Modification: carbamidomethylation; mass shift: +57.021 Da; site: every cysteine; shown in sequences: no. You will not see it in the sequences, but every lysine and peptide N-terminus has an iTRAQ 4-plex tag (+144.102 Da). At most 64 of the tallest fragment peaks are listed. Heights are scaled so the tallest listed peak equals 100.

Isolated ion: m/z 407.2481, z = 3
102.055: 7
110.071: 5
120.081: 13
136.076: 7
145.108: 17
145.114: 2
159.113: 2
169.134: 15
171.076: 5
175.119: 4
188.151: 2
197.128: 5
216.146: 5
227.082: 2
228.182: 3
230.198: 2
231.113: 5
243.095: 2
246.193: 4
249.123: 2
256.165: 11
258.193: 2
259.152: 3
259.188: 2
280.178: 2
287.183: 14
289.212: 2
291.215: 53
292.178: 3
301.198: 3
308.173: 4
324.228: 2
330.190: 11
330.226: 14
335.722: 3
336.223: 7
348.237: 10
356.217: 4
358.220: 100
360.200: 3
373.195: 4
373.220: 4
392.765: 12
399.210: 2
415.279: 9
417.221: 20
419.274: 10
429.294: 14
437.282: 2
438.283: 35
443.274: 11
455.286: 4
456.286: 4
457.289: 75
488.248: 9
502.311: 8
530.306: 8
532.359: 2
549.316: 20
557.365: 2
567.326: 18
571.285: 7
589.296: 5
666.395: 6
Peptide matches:
1) AAAVPVEFK: firm
Calculated mass: 1218.7216 Da; Precursor error: +0.7 ppm; Matched intensity: 64%; Protein's organism: Mus musculus; Precursor neutral mass: 1218.722 Da; Residues whose order the peaks leave open: none
Fragment matches: 102.055 immonium E; 120.081 immonium F; 145.108 cleaved tag; 169.134 internal VP-CO; 188.151 a1; 197.128 internal VP; 216.146 b1; 259.188 a2; 287.183 b2; 291.215 y1; 330.226 a3; 358.220 b3; 373.220 y5-H2O(2+); 429.294 a4; 438.283 y2; 457.289 b4; 549.316 y3-H2O; 567.326 y3; 666.395 y4

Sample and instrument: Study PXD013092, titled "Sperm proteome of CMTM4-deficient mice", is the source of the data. The biological source of the sample is Mus musculus. Experimental condition: material: sperm; itraq mix: Cmtm4 knockout and wild type. Cleavage enzyme: trypsin. The experiment used Q Exactive as its mass spectrometer.